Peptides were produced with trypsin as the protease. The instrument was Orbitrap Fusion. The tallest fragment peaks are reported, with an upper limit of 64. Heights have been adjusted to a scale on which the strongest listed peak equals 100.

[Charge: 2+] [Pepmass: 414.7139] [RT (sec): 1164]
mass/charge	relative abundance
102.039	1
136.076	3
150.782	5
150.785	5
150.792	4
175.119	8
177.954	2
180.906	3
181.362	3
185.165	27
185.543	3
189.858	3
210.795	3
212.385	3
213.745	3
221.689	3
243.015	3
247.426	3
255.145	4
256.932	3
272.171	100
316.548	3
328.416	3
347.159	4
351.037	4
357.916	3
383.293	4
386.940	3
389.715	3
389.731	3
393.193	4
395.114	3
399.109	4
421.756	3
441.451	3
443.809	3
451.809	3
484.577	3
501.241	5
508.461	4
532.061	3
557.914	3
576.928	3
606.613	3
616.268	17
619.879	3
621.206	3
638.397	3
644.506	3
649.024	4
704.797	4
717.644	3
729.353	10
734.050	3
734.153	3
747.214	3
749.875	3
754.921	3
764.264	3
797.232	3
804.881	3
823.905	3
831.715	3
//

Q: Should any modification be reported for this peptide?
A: The answer is no.

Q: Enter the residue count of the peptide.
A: The peptide is 7 residues long.

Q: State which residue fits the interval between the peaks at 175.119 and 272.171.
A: That is a gap of 97.052, so it matches proline (P) (residue mass 97.053).

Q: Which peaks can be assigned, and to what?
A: 175.12: y1, 272.17: y2, 501.24: y4, 616.27: y5, 729.35: y6, 255.15: y2-NH3, 185.17: a2

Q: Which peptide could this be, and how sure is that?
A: VLDNDPR - near certain

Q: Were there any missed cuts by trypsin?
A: None.